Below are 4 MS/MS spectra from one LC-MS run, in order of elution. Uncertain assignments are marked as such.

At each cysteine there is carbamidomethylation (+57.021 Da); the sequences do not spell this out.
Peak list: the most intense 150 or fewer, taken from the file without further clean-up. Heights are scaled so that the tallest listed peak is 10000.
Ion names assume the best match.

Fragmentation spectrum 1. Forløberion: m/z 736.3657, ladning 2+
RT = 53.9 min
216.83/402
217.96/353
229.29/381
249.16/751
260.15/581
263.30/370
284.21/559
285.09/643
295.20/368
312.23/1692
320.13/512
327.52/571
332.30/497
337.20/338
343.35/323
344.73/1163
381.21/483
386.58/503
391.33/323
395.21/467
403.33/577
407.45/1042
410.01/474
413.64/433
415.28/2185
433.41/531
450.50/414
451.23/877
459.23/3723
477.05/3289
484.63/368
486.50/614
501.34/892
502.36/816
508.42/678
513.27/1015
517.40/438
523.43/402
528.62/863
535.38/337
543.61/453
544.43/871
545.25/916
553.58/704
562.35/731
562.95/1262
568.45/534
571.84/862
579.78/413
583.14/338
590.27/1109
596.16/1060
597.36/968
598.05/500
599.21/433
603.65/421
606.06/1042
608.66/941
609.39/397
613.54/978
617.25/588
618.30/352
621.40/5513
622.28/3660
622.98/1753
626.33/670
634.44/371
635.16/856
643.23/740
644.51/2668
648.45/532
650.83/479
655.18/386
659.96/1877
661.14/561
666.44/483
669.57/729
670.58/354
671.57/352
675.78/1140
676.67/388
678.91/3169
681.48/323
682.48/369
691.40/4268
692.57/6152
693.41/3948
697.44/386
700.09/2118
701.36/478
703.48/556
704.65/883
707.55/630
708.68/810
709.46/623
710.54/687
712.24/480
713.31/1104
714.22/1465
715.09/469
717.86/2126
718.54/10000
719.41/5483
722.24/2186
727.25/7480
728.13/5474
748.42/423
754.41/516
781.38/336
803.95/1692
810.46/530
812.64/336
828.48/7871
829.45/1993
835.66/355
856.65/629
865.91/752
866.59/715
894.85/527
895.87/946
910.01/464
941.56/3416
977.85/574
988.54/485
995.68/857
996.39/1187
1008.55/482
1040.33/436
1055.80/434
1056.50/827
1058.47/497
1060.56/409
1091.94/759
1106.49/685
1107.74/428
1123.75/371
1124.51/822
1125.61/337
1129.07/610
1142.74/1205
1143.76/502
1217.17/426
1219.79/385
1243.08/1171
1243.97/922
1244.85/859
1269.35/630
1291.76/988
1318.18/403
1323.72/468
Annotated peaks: y3 at 415.28; y4 at 544.43; y5 at 691.40; y6 at 828.48; y7 at 941.56; y8^2 at 528.62; y9 at 1142.74; y9^2 at 571.84; y11^2 at 678.91; b6 at 644.51; b7 at 781.38; b11 at 1291.76; y6-H2O at 810.46; y10-H2O^2 at 613.54; b3-H2O at 312.23; b5-H2O at 513.27; b6-H2O at 626.33; parent-H2O^2 at 727.25; y6 isotope at 829.45; y9 isotope at 1143.76
Peptide: DITSNIHFEAYR(+6.02) [0.99]
Protein match: Septin-9 (Septin9, Q80UG5)
Observed mass: 1470.717 Da
Stretches of unproven order: I2-T3, A10-Y11

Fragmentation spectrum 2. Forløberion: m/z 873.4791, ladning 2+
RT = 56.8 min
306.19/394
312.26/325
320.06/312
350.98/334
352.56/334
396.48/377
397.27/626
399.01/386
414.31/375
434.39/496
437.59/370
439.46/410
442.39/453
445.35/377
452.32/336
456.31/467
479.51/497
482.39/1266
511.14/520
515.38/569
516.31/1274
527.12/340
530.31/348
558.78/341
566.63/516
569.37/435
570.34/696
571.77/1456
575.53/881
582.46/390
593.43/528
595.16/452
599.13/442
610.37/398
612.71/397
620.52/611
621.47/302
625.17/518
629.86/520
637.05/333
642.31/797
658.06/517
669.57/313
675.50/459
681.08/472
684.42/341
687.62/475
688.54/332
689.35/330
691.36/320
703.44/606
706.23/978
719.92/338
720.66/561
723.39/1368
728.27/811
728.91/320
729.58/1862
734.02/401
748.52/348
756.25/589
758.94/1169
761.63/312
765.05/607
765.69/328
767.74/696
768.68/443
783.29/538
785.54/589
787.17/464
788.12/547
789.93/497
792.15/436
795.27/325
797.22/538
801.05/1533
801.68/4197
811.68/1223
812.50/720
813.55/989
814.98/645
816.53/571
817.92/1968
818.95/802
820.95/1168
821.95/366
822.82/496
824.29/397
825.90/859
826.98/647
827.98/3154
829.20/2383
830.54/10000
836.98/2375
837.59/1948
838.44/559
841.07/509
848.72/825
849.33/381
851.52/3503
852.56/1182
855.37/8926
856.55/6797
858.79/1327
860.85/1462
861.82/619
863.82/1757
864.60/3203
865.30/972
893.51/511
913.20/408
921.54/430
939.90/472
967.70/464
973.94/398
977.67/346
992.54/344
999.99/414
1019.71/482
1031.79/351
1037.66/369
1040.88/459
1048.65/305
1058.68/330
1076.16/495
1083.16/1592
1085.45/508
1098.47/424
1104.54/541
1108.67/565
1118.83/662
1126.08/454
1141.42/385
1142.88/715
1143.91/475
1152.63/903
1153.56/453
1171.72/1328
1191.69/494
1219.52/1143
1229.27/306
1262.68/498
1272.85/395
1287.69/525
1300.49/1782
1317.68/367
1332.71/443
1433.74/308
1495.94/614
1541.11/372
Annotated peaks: y5 at 575.53; y7 at 801.68; y10 at 1104.54; y11 at 1219.52; y12 at 1332.71; b3 at 414.31; b4 at 527.12; b5 at 642.31; b10 at 1171.72; b11 at 1300.49; parent-H2O^2 at 864.60; parent-NH3^2 at 865.30
Peptide: IHYLDTTTLIEPAPR(+6.02) [0.75]; or anything else [0.25]
Observed mass: 1744.944 Da

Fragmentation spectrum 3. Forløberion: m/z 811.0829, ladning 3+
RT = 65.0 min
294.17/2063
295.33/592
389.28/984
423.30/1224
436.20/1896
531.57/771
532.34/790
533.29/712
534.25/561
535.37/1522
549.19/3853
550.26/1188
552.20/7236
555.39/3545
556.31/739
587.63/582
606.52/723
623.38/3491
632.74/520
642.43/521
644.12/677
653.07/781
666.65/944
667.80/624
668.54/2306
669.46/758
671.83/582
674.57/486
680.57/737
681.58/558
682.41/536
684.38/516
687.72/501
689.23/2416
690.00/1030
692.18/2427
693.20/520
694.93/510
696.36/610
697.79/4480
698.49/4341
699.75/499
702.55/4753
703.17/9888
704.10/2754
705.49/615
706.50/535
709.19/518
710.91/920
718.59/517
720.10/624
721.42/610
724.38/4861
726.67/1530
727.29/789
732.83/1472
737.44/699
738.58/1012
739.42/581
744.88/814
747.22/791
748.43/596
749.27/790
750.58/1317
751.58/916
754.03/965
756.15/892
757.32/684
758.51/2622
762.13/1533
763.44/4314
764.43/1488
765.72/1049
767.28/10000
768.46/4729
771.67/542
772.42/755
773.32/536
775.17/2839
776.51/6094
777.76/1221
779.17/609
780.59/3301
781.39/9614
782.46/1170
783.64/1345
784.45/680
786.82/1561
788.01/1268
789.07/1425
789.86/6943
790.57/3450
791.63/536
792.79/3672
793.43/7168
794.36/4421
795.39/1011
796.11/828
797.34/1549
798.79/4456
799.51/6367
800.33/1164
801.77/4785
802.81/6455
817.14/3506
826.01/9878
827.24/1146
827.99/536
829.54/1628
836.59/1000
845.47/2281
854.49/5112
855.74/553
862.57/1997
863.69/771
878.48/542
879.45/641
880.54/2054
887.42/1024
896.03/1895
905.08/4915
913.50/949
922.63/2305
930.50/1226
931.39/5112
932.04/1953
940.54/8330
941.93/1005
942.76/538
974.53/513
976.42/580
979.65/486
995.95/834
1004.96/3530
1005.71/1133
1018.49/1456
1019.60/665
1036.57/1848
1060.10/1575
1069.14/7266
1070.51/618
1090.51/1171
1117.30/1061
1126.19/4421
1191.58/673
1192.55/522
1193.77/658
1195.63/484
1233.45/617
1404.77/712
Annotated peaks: y3 at 423.30; y4 at 552.20; y5 at 623.38; y6 at 724.38; y7 at 781.39; y8 at 880.54; y9 at 979.65; y10 at 1036.57; b11 at 1195.63; b13^2 at 698.49; b15^2 at 776.51; b16^2 at 826.01; b17^2 at 854.49; b18^2 at 905.08; b19^2 at 940.54; b20^2 at 1004.96; b21^2 at 1069.14; b22^2 at 1126.19; y10-H2O at 1018.49; b8-H2O at 878.48; b10-H2O at 1090.51; b17-H2O^2 at 845.47; b20-H2O^2 at 995.95; b21-H2O^2 at 1060.10; y7 isotope at 782.46
Peptide: STEPCAHLLVSSIGVVGTAEQNR(+6.02) [0.99]
Observed mass: 2430.227 Da
Stretches of unproven order: S1-S11, S12-I13

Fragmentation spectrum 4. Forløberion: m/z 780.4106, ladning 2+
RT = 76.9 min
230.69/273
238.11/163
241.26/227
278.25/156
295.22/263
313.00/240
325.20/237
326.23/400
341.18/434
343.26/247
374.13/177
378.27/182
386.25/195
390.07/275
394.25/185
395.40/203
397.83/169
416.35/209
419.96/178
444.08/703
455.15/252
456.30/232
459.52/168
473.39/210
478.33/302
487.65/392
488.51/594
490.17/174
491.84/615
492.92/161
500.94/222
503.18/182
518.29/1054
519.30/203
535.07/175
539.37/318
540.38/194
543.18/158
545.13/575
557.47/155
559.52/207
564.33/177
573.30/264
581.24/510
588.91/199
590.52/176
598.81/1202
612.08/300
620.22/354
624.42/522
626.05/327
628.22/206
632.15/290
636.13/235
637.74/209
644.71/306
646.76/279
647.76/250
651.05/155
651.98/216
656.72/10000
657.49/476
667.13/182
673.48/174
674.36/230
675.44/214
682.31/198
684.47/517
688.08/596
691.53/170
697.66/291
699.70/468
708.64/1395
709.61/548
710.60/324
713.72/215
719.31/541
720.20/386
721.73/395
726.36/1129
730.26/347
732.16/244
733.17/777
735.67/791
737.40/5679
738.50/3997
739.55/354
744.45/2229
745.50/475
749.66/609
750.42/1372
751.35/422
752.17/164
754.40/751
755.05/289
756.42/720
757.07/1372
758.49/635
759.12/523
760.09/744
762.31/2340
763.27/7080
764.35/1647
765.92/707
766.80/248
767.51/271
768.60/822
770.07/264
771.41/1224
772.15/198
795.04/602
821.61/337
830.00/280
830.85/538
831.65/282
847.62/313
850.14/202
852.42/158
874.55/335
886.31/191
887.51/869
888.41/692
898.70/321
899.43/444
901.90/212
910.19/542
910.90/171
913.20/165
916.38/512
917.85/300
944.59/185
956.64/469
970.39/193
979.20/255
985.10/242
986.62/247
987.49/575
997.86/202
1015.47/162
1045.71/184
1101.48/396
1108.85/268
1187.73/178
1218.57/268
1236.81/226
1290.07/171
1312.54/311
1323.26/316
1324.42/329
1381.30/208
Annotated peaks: y3 at 325.20; y5 at 545.13; y9 at 887.51; y10 at 986.62; y11 at 1101.48; y13^2 at 656.72; b9 at 916.38; y7-NH3 at 726.36; y12-H2O^2 at 598.81; parent-H2O^2 at 771.41
Peptide: TFPLDVGSVVGYSGR(+6.02) [0.95]
Protein match: Prolyl endopeptidase (Prep, Q9QUR6)
Observed mass: 1558.807 Da
Stretches of unproven order: T1-F2, P3-L4, G7-V9, G11-Y12, S13-R15

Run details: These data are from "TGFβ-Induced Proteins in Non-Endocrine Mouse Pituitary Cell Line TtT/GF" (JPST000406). Species of origin: Mus musculus. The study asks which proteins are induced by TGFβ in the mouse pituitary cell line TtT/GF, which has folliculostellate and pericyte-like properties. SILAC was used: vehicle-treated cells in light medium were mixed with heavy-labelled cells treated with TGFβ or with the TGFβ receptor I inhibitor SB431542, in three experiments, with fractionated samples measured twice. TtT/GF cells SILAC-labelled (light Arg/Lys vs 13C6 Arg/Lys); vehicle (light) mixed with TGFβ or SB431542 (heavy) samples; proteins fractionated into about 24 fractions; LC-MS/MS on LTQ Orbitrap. The proteins had been digested by trypsin. MS instrument: LTQ Orbitrap. Fragment tolerance: 0.5 m/z.